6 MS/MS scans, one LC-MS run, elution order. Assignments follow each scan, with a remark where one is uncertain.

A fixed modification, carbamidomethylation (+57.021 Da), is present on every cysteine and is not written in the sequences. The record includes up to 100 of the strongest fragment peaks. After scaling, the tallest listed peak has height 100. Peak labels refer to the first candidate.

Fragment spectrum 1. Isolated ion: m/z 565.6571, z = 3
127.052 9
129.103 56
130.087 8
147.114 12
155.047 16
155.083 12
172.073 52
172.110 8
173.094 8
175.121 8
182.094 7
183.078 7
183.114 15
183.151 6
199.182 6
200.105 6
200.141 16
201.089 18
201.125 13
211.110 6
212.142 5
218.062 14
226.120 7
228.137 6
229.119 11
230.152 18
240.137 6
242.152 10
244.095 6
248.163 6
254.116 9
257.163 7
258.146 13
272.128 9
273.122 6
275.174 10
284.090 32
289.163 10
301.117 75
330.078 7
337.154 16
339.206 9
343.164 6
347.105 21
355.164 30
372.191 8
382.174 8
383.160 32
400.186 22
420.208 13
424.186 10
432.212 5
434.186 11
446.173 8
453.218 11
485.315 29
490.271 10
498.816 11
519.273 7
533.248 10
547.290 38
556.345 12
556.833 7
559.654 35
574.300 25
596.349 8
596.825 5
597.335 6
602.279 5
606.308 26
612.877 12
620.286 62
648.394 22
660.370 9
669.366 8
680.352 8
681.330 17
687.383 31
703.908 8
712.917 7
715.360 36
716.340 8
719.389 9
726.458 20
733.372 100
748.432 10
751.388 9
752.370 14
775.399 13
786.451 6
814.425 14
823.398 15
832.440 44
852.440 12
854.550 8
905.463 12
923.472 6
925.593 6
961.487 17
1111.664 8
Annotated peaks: 726.458 y6; 854.550 y7 +K; 925.593 y8 +A; 498.816 y9^2 +A; 1111.664 y10 +D; 612.877 y11^2 +L; 648.394 y12^2 +A; 712.917 y13^2 +E; 748.432 y14^2 +A; 200.105 b2 +QA; 400.186 b4 +AE; 242.152 y2-H2O; 339.206 y3-H2O; 703.908 y13-H2O^2; 182.094 b2-H2O; 183.078 b2-NH3; 254.116 b3-NH3; 382.174 b4-H2O; 383.160 b4-NH3; 453.218 b5-H2O; 681.330 b7-H2O; 752.370 b8-H2O; 823.398 b9-H2O; 597.335 b12-NH3^2; 172.110 a2; 372.191 a4; 559.654 precursor-H2O^3
First choice: QAAEALDAAKKLQPIQ, 0.99
Modified residues: none
Mass error: +7.8 ppm
Matched intensity: 21%

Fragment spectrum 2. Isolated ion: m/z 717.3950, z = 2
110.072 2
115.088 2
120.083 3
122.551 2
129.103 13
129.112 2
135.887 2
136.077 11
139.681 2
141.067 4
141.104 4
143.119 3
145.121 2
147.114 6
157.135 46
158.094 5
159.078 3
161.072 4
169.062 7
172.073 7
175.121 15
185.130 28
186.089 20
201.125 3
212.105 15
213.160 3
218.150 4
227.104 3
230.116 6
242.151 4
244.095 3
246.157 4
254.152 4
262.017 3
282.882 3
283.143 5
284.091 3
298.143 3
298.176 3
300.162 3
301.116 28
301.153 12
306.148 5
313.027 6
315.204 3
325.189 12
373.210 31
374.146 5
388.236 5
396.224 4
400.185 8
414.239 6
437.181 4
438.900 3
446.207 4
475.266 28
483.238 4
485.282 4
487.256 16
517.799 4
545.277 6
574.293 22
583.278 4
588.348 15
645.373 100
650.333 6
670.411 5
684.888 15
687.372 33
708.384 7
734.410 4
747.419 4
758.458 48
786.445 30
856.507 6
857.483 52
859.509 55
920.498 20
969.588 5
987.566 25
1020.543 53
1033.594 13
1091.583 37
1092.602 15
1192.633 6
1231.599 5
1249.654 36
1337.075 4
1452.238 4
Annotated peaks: 175.121 y1 +R; 246.157 y2 +A; 388.236 y4 +AA; 475.266 y5 +S; 588.348 y6 +L; 645.373 y7 +G; 758.458 y8 +I; 859.509 y9 +T; 987.566 y10 +Q; 158.094 y1-NH3; 485.282 y10-H2O^2; 283.143 b3-NH3; 212.105 SAA-H2O internal; 230.116 SAA internal; 301.153 SAAA internal; 120.083 imm. F
First choice: KGNFQTIGLSAAAR, 0.90
Modified residues: none
Mass error: -2.2 ppm
Matched intensity: 32%
Likely also present: AIGTAYAVLSNPEK [z=2] - 147.114 y1; 185.130 b2; 242.151 b3; 373.210 y3; 414.239 b5; 487.256 y4; 687.372 y6; 786.445 y7; 857.483 y8; 1020.543 y9; 1091.583 y10; 1192.633 y11; 1249.654 y12

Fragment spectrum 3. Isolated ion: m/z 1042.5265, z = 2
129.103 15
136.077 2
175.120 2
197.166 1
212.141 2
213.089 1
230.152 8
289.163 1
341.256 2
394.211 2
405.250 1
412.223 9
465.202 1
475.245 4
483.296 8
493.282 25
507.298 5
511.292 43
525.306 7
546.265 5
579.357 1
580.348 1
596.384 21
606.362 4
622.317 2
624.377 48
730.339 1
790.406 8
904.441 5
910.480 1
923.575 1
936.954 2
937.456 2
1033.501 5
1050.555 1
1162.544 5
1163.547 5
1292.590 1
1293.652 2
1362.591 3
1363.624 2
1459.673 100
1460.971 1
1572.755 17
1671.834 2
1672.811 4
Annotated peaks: 175.120 y1 +R; 289.163 y2 +N; 475.245 y3 +W; 622.317 y4 +F; 790.406 y6 +PA; 904.441 y7 +N; 1033.501 y8 +E; 1162.544 y9 +E; 1459.673 y12 +PAE; 730.339 y12^2; 1572.755 y13 +I; 1671.834 y14 +V; 1163.547 y9 iso1
First choice: [Acetyl]-LSLGVIPAEEENPAFWNR, 0.90
Modified residues: acetylation on the N-terminus
Mass error: +0.5 ppm
Matched intensity: 40%

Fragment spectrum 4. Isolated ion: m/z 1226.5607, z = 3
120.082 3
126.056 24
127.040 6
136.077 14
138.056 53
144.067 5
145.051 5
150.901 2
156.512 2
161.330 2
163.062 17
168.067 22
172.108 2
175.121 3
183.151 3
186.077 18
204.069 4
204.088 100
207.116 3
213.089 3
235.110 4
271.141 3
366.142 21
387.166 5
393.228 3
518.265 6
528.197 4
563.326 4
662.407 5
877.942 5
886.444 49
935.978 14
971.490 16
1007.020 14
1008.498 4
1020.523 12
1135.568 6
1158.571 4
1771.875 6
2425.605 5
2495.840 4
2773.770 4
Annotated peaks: 175.121 y1 +R; 393.228 y3 +FA; 662.407 y6 +VAV; 1020.523 y10; 1771.875 y17; 886.444 y17^2; 935.978 y18^2 +V; 971.490 y19^2 +A; 1007.020 y20^2 +A; 1135.568 y22^2 +QQ[Deamidated]; 528.197 b5-NH3; 120.082 imm. F; 136.077 imm. Y
First choice: DVNESESGSPDYQQQ[Deamidated]AAVPLSSETHGGEDVAVFAR, 0.40 / DVNESESGSPDYQQ[Deamidated]QAAVPLSSETHGGEDVAVFAR, 0.35 / DVN[Deamidated]ESESGSPDYQQQAAVPLSSETHGGEDVAVFAR, 0.15

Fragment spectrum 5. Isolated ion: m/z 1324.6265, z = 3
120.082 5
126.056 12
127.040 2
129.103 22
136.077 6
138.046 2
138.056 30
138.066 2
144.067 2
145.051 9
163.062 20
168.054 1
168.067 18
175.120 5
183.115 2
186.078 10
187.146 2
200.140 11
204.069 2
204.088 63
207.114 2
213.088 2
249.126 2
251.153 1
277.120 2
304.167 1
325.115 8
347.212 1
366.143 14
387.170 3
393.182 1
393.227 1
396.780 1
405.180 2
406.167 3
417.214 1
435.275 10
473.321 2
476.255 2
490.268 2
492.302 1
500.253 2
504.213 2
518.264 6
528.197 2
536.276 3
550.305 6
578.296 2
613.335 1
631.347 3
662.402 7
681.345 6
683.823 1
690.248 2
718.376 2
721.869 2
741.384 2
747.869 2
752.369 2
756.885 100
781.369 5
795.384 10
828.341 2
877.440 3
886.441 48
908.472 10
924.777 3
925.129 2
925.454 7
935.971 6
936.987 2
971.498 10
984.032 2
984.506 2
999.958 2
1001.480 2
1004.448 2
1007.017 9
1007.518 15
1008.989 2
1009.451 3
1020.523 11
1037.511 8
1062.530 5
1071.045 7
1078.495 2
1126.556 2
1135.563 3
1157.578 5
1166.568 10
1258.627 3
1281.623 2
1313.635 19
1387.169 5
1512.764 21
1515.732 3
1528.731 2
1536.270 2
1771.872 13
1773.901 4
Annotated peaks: 175.120 y1 +R; 393.227 y3 +FA; 492.302 y4 +V; 662.402 y6 +VA; 1020.523 y10; 1157.578 y11 +H; 1258.627 y12 +T; 781.369 y15^2 +SSE; 1771.872 y17 +PL; 886.441 y17^2; 935.971 y18^2 +V; 971.498 y19^2 +A; 1007.017 y20^2 +A; 1071.045 y21^2 +Q; 877.440 y17-H2O^2; 1062.530 y21-NH3^2; 1126.556 y22-NH3^2; 504.213 PDYQ internal; 120.082 imm. F; 136.077 imm. Y; 1007.518 y20^2 iso1
First choice: [Acetyl]-RPDVNESESGSPDYQQQAAVPLSSETHGGEDVAVFAR, 0.90
Modified residues: acetylation on the N-terminus
Mass error: +9.3 ppm
Matched intensity: 24%

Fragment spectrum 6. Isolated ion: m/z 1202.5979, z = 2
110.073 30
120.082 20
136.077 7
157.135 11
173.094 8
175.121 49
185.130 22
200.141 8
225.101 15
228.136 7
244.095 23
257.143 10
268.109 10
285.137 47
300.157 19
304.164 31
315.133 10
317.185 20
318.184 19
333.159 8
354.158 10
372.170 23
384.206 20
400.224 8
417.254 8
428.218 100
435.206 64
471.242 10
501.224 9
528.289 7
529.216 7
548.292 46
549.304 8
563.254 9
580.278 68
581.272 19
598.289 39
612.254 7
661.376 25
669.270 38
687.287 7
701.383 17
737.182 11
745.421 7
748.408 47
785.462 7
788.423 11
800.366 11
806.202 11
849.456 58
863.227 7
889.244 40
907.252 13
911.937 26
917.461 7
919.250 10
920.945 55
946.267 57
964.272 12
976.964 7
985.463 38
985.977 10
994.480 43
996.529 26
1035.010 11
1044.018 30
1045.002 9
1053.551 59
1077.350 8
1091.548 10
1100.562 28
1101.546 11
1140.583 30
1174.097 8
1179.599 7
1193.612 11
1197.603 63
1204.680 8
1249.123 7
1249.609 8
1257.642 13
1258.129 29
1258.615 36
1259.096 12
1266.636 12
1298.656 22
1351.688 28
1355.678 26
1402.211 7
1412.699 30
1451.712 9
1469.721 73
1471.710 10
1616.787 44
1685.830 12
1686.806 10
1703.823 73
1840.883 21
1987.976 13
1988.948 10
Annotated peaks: 175.121 y1 +R; 435.206 y3 +ME; 548.292 y4 +L; 661.376 y5 +L; 748.408 y6 +S; 849.456 y7 +T; 996.529 y8 +F; 1053.551 y9 +G; 1140.583 y10 +S; 1197.603 y11 +G; 1298.656 y12 +T; 1355.678 y13 +G; 1412.699 y14 +G; 1469.721 y15 +G; 1616.787 y16 +F; 1703.823 y17 +S; 1840.883 y18 +H; 920.945 y18^2; 994.480 y19^2 +F; 417.254 b3 +[Carbamyl]-FLI; 701.383 b5 +FH; 788.423 b6 +S; 1179.599 y11-H2O; 1451.712 y15-H2O; 1686.806 y17-NH3; 911.937 y18-H2O^2; 225.101 HS internal; 257.143 FH-CO internal; 285.137 FH internal; 354.158 FHS-H2O internal; 372.170 FHS internal; 110.073 imm. H; 120.082 imm. F
First choice: [Carbamyl]-FLIFHSFGGGTGSGFTSLLMER, 0.99
Modified residues: carbamylation on the N-terminus
Mass error: +5.4 ppm
Matched intensity: 49%

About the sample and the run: The biological source of the sample is Homo sapiens. Tandem mass spectra were obtained by HCD.